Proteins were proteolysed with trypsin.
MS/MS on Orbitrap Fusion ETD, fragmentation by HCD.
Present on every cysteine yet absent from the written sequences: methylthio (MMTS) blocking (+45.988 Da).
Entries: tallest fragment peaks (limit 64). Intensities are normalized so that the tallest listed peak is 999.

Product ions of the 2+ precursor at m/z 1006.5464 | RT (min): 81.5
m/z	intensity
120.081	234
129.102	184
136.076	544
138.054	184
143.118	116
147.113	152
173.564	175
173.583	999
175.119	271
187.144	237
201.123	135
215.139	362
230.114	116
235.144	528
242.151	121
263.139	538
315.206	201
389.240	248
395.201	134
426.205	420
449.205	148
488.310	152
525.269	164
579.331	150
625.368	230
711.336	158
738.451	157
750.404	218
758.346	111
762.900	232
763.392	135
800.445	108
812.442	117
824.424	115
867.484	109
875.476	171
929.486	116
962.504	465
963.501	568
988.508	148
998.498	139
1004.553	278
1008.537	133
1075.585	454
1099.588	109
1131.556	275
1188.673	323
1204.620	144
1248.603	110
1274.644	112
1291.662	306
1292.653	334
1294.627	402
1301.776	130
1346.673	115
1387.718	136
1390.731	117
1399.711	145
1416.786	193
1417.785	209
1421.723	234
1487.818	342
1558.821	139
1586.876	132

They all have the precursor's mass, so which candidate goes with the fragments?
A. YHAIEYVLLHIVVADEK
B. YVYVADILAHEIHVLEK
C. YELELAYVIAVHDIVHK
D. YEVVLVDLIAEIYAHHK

B, namely YVYVADILAHEIHVLEK. b and y ions that find a matching peak: 1 for A, 24 for B, 1 for C and 1 for D.

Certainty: near certain
Identified fragments: Y immonium 136.076, b2 263.139, a2 235.144, y9 1075.585, b3 426.205, y13 1487.818, y10 1188.673, y8 1004.553, y3 389.240, b13^2+ 762.900, y5 625.368, y12 iso1 1417.785, y12 1416.786, y1-H2O 129.102, y15^2+ 875.476, b4 525.269, b6 711.336, y6 738.451, y1 147.113, y4 488.310, internal YVAD 449.205, b12 1387.718, b9 1008.537, y14 1586.876, y11 1301.776, b14^2+ 812.442, b7 824.424, b11 1274.644, y7 867.484